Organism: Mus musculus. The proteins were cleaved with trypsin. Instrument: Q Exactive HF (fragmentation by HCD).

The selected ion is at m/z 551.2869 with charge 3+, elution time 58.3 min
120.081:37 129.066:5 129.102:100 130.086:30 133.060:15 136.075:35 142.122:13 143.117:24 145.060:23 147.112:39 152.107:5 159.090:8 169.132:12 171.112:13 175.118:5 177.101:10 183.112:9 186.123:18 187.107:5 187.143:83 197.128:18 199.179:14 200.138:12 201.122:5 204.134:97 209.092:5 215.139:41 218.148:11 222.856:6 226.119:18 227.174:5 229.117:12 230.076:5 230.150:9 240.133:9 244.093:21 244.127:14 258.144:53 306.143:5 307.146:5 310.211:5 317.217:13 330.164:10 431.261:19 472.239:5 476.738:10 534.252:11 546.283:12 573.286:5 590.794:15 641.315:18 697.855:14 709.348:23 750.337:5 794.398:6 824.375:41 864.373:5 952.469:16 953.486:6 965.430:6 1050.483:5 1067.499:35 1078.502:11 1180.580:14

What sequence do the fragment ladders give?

The precursor is at m/z 551.2869, its charge is 3+, and its neutral mass is 1650.839 Da.

With water plus a proton (19.018) as the starting point, the y ladder from the C-terminus reads:
y1 147.112: +128.094 = K
y2 204.134: +57.022 = G
y3 317.217: +113.083 = L/I
y4 431.261: +114.044 = N
y5 546.283: +115.022 = maybe D
y6 709.348: +163.065 = Y
y7 824.375: +115.027 = D
y8 952.469: +128.094 = K
y9 1067.499: +115.030 = D
y10 1180.580: +113.081 = L/I
From the final y ion to the full peptide (MH+): 471.27 = a gap, left open

b series, read from the N-terminus, starting from a proton (1.007):
b2 145.060: +144.053 = a gap that could be G + S
b3 258.144: +113.084 = L/I

The complement of y 1180.580 lies 214.13 from b 258.144: a gap that could be L/I + T

From these steps alone: (144.053 Da)L(214.13 Da)LDKDY(115.022 Da)NLGK. Mass does not tell L from I, so L stands for either.

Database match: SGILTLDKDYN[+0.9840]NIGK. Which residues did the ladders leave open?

The gap of 144.053 is SG, calculated 144.053.
The gap of 214.13 is LT, calculated 214.132.
The gap of 115.022 is N[+0.9840], calculated 115.027.
Peptide mass: 1650.846 Da (calculated).

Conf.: 0.90
Other contenders: SGILTLDKDYNN[+0.9840]IGK, probability 0.05
What each peak is (top candidate):
- y1, 147.112
- y2, 204.134
- y3, 317.217
- y4, 431.261
- y5, 546.283
- y6, 709.348
- y7, 824.375
- y8, 952.469
- y8²⁺, 476.738
- y9, 1067.499
- y9²⁺, 534.252
- y10, 1180.580
- y10²⁺, 590.794
- y11²⁺, 641.315
- y12²⁺, 697.855
- b2, 145.060
- b3, 258.144
- y1-H2O, 129.102
- y1-NH3, 130.086
- y2-H2O, 186.123
- y2-NH3, 187.107
- b3-H2O, 240.133
- a3, 230.150
- internal-GI-CO, 143.117
- internal-GI, 171.112
- internal-LT-CO, 187.143
- internal-LT-H2O, 197.128
- internal-IL-CO, 199.179
- internal-LD-CO, 201.122
- internal-LT, 215.139
- internal-IL, 227.174
- internal-LD, 229.117
- internal-N[+0.9840]N, 230.076
- internal-DK, 244.127
- internal-TLD, 330.164
- internal-LDKD, 472.239
- imm Y, 136.075